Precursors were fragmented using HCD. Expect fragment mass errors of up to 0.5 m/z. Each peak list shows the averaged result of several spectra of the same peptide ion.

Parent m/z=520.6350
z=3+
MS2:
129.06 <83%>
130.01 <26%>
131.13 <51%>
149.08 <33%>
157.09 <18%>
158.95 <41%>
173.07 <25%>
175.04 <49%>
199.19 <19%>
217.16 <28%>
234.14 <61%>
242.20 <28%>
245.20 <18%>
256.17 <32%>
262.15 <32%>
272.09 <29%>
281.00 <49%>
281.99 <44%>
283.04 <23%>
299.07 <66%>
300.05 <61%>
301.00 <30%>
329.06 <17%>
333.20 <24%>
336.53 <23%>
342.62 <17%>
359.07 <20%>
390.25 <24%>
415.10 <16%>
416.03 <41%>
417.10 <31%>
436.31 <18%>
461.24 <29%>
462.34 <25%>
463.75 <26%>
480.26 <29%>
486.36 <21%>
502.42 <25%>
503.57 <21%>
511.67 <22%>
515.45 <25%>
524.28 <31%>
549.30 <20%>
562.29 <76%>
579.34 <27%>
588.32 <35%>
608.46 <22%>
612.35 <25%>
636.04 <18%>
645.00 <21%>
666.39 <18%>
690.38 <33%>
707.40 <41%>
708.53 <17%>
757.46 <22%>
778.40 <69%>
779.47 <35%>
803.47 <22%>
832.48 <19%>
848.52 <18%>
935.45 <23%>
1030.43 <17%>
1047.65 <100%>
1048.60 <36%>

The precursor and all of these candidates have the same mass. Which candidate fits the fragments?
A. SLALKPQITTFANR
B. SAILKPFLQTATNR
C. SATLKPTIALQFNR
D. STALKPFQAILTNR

B, which is SAILKPFLQTATNR.

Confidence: high, 99%
Explained peaks: 131.13 is a2, 157.09 is y1-H2O, 158.95 is b2, 175.04 is y1, 272.09 is b3 or y2-NH3, 390.25 is y3, 461.24 is y4, 524.28 is y9^2, 562.29 is y5, 588.32 is y10^2, 645.00 is y11^2, 690.38 is y6, 757.46 is b7, 803.47 is y7, 1047.65 is y9, 1048.60 is y9 13C